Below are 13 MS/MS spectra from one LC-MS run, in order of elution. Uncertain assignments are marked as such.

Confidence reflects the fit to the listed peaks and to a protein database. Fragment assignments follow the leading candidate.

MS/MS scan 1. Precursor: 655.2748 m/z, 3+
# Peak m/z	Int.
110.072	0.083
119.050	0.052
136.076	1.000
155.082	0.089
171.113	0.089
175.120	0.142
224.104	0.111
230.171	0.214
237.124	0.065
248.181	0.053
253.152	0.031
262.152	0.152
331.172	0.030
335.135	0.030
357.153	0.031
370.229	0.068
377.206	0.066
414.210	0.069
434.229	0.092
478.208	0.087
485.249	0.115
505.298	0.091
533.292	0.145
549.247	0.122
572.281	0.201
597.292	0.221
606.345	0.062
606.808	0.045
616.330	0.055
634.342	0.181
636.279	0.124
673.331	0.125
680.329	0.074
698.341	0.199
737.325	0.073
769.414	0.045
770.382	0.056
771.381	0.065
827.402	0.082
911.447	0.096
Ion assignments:
m/z 175.120: y1 +R
m/z 262.152: y2 +S
m/z 377.206: b1 +[TMT6plex]-M[Oxidation]
m/z 434.229: b2 +G
m/z 597.292: b3 +Y
m/z 698.341: b4 +T
m/z 331.172: y3-98
m/z 478.208: y4-98
m/z 549.247: y5-98
m/z 636.279: y6-98
m/z 737.325: y7-98
m/z 370.229: b2-64
m/z 533.292: b3-64
m/z 634.342: b4-64
m/z 680.329: b4-18
m/z 911.447: b6-64
m/z 155.082: int GP
m/z 335.135: int YNG
m/z 136.076: imm Y
m/z 230.171: intact tag
Plausible peptides:
#1 [TMT6plex]-M[Oxidation]GYTYNGPTSAM[Oxidation]S[Phospho]SR - favoured, 80%
#2 [TMT6plex]-M[Oxidation]GYTYNGPTSAM[Oxidation]SS[Phospho]R - outside chance, 15%
Positional isomers that this scan does not fully resolve.

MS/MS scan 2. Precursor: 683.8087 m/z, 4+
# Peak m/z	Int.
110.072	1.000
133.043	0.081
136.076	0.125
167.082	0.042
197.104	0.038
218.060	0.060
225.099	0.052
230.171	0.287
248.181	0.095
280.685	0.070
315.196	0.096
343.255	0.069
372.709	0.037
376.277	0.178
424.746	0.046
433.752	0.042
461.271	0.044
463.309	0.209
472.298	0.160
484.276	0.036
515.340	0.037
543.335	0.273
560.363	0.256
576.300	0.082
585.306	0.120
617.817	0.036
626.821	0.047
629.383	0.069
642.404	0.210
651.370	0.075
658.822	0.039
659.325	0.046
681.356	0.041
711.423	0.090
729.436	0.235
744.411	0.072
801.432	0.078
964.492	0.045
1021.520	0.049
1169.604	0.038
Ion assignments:
m/z 376.277: y1 +K[TMT6plex]
m/z 463.309: y2 +S
m/z 560.363: y3 +P
m/z 280.685: y3^2
m/z 343.255: b1 +[TMT6plex]-L
m/z 472.298: b2 +E
m/z 543.335: b3 +A
m/z 642.404: b4 +V
m/z 729.436: b5 +S
m/z 433.752: b6^2 +H
m/z 484.276: b7^2 +T
m/z 1169.604: b9 +SD
m/z 585.306: b9^2
m/z 658.822: b10^2 +M[Oxidation]
m/z 629.383: y4-98
m/z 315.196: y4-98^2
m/z 744.411: y5-98
m/z 372.709: y5-98^2
m/z 801.432: y6-98
m/z 964.492: y7-98
m/z 1021.520: y8-98
m/z 711.423: b5-18
m/z 424.746: b6-18^2
m/z 576.300: b9-18^2
m/z 515.340: a3
m/z 197.104: int SH-28
m/z 218.060: int C[Carbamidomethyl]G
m/z 225.099: int SH
m/z 110.072: imm H
m/z 133.043: imm C(cam)
m/z 136.076: imm Y
m/z 230.171: intact tag
m/z 659.325: b10^2+i
Plausible peptides:
#1 [TMT6plex]-LEAVSHTSDM[Oxidation]HC[Carbamidomethyl]GYGDS[Phospho]PSK[TMT6plex] - secure, 99%

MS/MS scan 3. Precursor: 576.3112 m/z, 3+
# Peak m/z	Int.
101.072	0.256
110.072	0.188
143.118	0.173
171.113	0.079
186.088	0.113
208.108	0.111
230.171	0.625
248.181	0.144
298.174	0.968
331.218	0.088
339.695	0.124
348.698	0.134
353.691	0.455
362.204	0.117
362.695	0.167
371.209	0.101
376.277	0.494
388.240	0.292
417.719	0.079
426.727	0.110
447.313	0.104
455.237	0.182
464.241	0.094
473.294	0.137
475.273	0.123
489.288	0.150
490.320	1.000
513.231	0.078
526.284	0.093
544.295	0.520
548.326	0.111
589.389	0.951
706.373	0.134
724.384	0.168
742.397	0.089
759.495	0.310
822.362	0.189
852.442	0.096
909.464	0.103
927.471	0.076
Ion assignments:
m/z 376.277: y1 +K[TMT6plex]
m/z 490.320: y2 +N
m/z 589.389: y3 +V
m/z 759.495: y5 +GI
m/z 331.218: b1 +[TMT6plex]-T
m/z 388.240: b2 +G
m/z 475.273: b3 +S
m/z 473.294: y2-17
m/z 544.295: b4-98
m/z 742.397: b6-98
m/z 822.362: b6-18
m/z 927.471: b8-98
m/z 143.118: int GI-28
m/z 171.113: int GI
m/z 186.088: int QG
m/z 101.072: imm Q
m/z 230.171: intact tag
Plausible peptides:
#1 [TMT6plex]-TGSS[Phospho]PTQGIVNK[TMT6plex] - secure, 98%

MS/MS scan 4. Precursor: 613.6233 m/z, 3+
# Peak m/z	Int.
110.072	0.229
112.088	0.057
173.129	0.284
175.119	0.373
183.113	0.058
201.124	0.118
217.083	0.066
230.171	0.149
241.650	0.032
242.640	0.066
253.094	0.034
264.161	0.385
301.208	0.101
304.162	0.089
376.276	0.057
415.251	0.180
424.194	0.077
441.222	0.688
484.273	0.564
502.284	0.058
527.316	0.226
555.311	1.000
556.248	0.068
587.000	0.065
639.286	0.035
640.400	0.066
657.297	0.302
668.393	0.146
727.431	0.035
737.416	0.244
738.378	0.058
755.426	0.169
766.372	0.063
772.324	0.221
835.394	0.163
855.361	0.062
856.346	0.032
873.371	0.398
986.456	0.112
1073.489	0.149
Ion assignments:
m/z 175.119: y1 +R
m/z 304.162: y2 +E
m/z 441.222: y3 +H
m/z 556.248: y4 +D
m/z 657.297: y5 +T
m/z 772.324: y6 +D
m/z 873.371: y7 +T
m/z 986.456: y8 +L
m/z 1073.489: y9 +S
m/z 301.208: b1 +[TMT6plex]-A
m/z 415.251: b2 +N
m/z 766.372: b5 +S[Phospho]AL
m/z 424.194: y3-17
m/z 639.286: y5-18
m/z 855.361: y7-18
m/z 856.346: y7-17
m/z 484.273: b3-98
m/z 555.311: b4-98
m/z 668.393: b5-98
m/z 755.426: b6-98
m/z 835.394: b6-18
m/z 738.378: a5
m/z 173.129: int LS-28
m/z 183.113: int LS-18
m/z 201.124: int LS
m/z 217.083: int TD
m/z 253.094: int DH
m/z 110.072: imm H
m/z 112.088: imm R-17
m/z 230.171: intact tag
Plausible peptides:
#1 [TMT6plex]-ANS[Phospho]ALSLTDTDHER - secure, 99%

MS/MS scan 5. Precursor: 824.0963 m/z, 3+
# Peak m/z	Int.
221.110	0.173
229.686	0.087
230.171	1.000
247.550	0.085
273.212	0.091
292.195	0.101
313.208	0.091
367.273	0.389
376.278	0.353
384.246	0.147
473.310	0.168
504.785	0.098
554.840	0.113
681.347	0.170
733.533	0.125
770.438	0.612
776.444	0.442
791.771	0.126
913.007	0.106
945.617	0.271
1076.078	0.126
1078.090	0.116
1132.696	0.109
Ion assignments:
m/z 376.278: y1 +K[TMT6plex]
m/z 733.533: y2 +K[TMT6plex]
m/z 367.273: y2^2
m/z 945.617: y4 +PD
m/z 473.310: y4^2
m/z 554.840: y5^2 +Y
m/z 384.246: b2-64
m/z 230.171: intact tag
Plausible peptides:
#1 [TMT6plex]-M[Oxidation]ATFGS[Phospho]AGSINYPDK[TMT6plex]K[TMT6plex] - outside chance, 35%
#2 [TMT6plex]-M[Oxidation]AT[Phospho]FGSAGSINYPDK[TMT6plex]K[TMT6plex] - outside chance, 30%
#3 [TMT6plex]-M[Oxidation]ATFGSAGS[Phospho]INYPDK[TMT6plex]K[TMT6plex] - outside chance, 25%
Positional isomers that this scan does not fully resolve.

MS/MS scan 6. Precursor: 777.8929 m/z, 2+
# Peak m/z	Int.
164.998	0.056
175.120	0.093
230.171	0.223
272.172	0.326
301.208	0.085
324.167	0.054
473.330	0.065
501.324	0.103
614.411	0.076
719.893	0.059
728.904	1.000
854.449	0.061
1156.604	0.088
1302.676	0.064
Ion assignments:
m/z 175.120: y1 +R
m/z 272.172: y2 +P
m/z 301.208: b1 +[TMT6plex]-A
m/z 501.324: b3 +SL
m/z 614.411: b4 +L
m/z 1156.604: y12-98
m/z 473.330: a3
m/z 728.904: precursor-98^2
m/z 230.171: intact tag
Plausible peptides:
#1 [TMT6plex]-ASLLESSAAGS[Phospho]PR - favoured, 65%
#2 [TMT6plex]-ASLLES[Phospho]SAAGSPR - outside chance, 15%
#3 [TMT6plex]-ASLLESS[Phospho]AAGSPR - outside chance, 10%
Positional isomers that this scan does not fully resolve.

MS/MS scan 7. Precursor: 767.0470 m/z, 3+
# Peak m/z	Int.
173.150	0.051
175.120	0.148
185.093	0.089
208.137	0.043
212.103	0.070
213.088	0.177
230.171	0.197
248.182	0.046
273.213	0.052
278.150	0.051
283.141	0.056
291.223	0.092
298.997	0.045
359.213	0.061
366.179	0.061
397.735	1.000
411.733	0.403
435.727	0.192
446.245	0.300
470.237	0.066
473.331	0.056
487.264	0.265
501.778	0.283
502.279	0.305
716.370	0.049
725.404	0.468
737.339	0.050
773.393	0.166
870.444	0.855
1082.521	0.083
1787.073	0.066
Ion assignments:
m/z 175.120: y1 +R
m/z 487.264: y5
m/z 716.370: y8 +GAT
m/z 773.393: y9 +G
m/z 870.444: y10 +P
m/z 435.727: y10^2
m/z 1082.521: y12 +PD
m/z 359.213: b1 +[TMT6plex]-E
m/z 446.245: b2 +S
m/z 470.237: y5-17
m/z 725.404: b5-98
m/z 185.093: int SP
m/z 212.103: int PGG
m/z 213.088: int PD
m/z 283.141: int PGGA
m/z 230.171: intact tag
Plausible peptides:
#1 [TMT6plex]-ESPLS[Phospho]PPTVPDPGGATPGSAR - probable, 90%

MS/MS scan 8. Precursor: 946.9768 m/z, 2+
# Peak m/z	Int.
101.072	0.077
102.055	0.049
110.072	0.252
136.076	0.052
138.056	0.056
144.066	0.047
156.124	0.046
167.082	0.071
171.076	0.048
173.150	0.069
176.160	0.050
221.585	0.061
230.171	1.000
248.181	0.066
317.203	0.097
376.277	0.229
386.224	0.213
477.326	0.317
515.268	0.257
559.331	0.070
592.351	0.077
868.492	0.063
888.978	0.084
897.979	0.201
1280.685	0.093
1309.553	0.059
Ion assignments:
m/z 376.277: y1 +K[TMT6plex]
m/z 477.326: y2 +T
m/z 592.351: y3 +D
m/z 868.492: y5 +YL
m/z 1280.685: y9
m/z 317.203: b1 +[TMT6plex]-S
m/z 386.224: b2-98
m/z 515.268: b3-98
m/z 897.979: precursor-98^2
m/z 102.055: imm E
m/z 136.076: imm Y
m/z 230.171: intact tag
Plausible peptides:
#1 [TMT6plex]-SS[Phospho]EPSIDYLDTK[TMT6plex] - probable, 95%

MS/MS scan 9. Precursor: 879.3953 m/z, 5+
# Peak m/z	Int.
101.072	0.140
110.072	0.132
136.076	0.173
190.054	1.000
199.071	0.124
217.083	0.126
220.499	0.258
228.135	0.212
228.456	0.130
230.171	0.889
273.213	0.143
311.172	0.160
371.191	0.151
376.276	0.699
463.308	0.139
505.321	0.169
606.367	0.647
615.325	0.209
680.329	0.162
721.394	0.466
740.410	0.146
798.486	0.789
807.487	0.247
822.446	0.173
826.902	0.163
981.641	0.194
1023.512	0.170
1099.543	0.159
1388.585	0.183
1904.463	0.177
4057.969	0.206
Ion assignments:
m/z 376.276: y1 +K[TMT6plex]
m/z 505.321: y2 +E
m/z 606.367: y3 +T
m/z 721.394: y4 +D
m/z 822.446: y5 +T
m/z 1023.512: y7 +NS
m/z 190.054: b1 +[Acetyl]-M[Oxidation]
m/z 230.171: intact tag
Plausible peptides:
#1 [Acetyl]-M[Oxidation]LNNLTDC[Carbamidomethyl]EDGDGGANPGDGNPK[TMT6plex]ESS[Phospho]PFINSTDTEK[TMT6plex] - uncertain, 40%
#2 [Acetyl]-M[Oxidation]LNNLTDC[Carbamidomethyl]EDGDGGANPGDGNPK[TMT6plex]ES[Phospho]SPFINSTDTEK[TMT6plex] - outside chance, 10%
#3 [Acetyl]-M[Oxidation]LNNLT[Phospho]DC[Carbamidomethyl]EDGDGGANPGDGNPK[TMT6plex]ESSPFINSTDTEK[TMT6plex] - outside chance, 5%
Positional isomers that this scan does not fully resolve.

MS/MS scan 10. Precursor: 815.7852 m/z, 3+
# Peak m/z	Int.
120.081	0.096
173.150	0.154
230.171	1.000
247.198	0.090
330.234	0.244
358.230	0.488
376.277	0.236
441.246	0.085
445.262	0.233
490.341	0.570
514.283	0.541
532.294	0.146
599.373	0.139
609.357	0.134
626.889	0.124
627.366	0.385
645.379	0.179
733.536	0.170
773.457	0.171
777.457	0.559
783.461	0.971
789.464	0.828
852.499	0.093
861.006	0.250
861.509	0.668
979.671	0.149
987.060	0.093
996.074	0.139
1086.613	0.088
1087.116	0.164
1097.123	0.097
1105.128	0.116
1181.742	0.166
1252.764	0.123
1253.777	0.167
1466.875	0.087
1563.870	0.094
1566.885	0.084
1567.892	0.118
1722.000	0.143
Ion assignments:
m/z 376.277: y1 +K[TMT6plex]
m/z 733.536: y2 +K[TMT6plex]
m/z 979.671: y4 +FV
m/z 490.341: y4^2
m/z 1181.742: y6 +SD
m/z 1252.764: y7 +A
m/z 626.889: y7^2
m/z 358.230: b1 +[TMT6plex]-Q
m/z 445.262: b2 +S
m/z 532.294: b3 +S
m/z 645.379: b4 +L
m/z 514.283: b3-18
m/z 627.366: b4-18
m/z 330.234: a1
m/z 120.081: imm F
m/z 230.171: intact tag
m/z 1253.777: y7+i
Plausible peptides:
#1 [TMT6plex]-QSSLPGT[Phospho]GGVASDFVK[TMT6plex]K[TMT6plex] - probable, 90%
#2 [TMT6plex]-QSS[Phospho]LPGTGGVASDFVK[TMT6plex]K[TMT6plex] - outside chance, 10%
Positional isomers that this scan does not fully resolve.

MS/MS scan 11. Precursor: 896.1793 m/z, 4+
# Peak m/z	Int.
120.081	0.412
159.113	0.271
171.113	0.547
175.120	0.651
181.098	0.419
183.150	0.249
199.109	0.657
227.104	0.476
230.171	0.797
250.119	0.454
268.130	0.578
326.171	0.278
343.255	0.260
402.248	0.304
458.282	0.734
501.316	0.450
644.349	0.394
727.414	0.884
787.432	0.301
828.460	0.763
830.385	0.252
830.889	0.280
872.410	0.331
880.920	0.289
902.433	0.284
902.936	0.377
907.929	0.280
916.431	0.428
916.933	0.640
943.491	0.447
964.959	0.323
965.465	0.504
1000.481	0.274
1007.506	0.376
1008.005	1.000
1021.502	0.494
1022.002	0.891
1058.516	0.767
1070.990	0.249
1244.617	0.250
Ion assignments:
m/z 175.120: y1 +R
m/z 402.248: y3 +LN
m/z 501.316: y4 +V
m/z 727.414: y6 +PE
m/z 828.460: y7 +T
m/z 943.491: y8 +D
m/z 1058.516: y9 +D
m/z 1244.617: y11 +SV
m/z 343.255: b1 +[TMT6plex]-L
m/z 458.282: b2 +D
m/z 644.349: b4 +GE
m/z 1000.481: b8-98
m/z 830.385: b14-98^2
m/z 880.920: b15-98^2
m/z 916.431: b16-98^2
m/z 964.959: b17-98^2
m/z 1021.502: b18-98^2
m/z 171.113: int PT-28
m/z 181.098: int PT-18
m/z 199.109: int PT
m/z 227.104: int PE
m/z 326.171: int PEV
m/z 230.171: intact tag
m/z 830.889: b14-98^2+i
m/z 916.933: b16-98^2+i
m/z 965.465: b17-98^2+i
m/z 1022.002: b18-98^2+i
Plausible peptides:
#1 [TMT6plex]-LDGET[Phospho]ASDSESRAETAPLPTSVDDTPEVLNR - favoured, 75%
#2 [TMT6plex]-LDGETAS[Phospho]DSESRAETAPLPTSVDDTPEVLNR - outside chance, 15%
#3 [TMT6plex]-LDGETASDS[Phospho]ESRAETAPLPTSVDDTPEVLNR - outside chance, 5%
Positional isomers that this scan does not fully resolve.

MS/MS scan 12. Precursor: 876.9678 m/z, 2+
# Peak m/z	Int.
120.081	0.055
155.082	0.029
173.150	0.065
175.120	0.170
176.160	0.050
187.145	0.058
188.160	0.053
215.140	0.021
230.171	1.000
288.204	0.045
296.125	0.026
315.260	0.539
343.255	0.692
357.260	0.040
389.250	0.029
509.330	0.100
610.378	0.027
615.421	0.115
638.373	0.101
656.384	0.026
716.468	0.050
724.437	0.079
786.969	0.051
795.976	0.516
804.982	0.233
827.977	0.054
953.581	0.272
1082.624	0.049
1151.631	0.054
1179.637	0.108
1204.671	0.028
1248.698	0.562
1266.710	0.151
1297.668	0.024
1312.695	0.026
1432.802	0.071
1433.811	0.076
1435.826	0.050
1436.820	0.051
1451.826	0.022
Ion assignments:
m/z 175.120: y1 +R
m/z 288.204: y2 +I
m/z 389.250: y3 +T
m/z 615.421: y5 +LL
m/z 716.468: y6 +T
m/z 343.255: b1 +[TMT6plex]-L
m/z 953.581: y9-64
m/z 1082.624: y10-64
m/z 1312.695: y12-98
m/z 509.330: b3-98
m/z 638.373: b4-98
m/z 1266.710: b10-98
m/z 315.260: a1
m/z 827.977: precursor-98^2
m/z 230.171: intact tag
Plausible peptides:
#1 [TMT6plex]-LPS[Phospho]EPGM[Oxidation]TLLTIR - favoured, 80%
#2 [TMT6plex]-LPSEPGM[Oxidation]T[Phospho]LLTIR - outside chance, 15%
Positional isomers that this scan does not fully resolve.

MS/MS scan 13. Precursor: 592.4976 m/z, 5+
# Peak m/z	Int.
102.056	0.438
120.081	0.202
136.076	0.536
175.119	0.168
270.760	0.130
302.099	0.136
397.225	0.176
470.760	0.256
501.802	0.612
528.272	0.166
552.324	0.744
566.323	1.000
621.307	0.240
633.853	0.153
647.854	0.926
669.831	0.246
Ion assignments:
m/z 175.119: y1 +R
m/z 501.802: b6^2
m/z 566.323: b7^2 +E
m/z 647.854: b8^2 +Y
m/z 397.225: y7-98^2
m/z 470.760: y8-98^2
m/z 528.272: y9-98^2
m/z 621.307: y11-98^2
m/z 669.831: y12-98^2
m/z 302.099: int GED
m/z 102.056: imm E
m/z 120.081: imm F
m/z 136.076: imm Y
Plausible peptides:
#1 [TMT6plex]-LIRDFQEYVEPGEDFPAS[Phospho]PQRR - probable, 90%

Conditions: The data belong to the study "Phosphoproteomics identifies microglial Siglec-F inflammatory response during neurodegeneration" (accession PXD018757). Species of origin: Mus musculus. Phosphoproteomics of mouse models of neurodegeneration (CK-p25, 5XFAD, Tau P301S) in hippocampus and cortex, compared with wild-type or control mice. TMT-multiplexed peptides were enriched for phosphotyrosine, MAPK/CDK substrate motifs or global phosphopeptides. Experimental condition: method: TMT labelled, phosphopeptide enrichment, LC-MS/MS. Proteins were digested with trypsin. These are HCD spectra.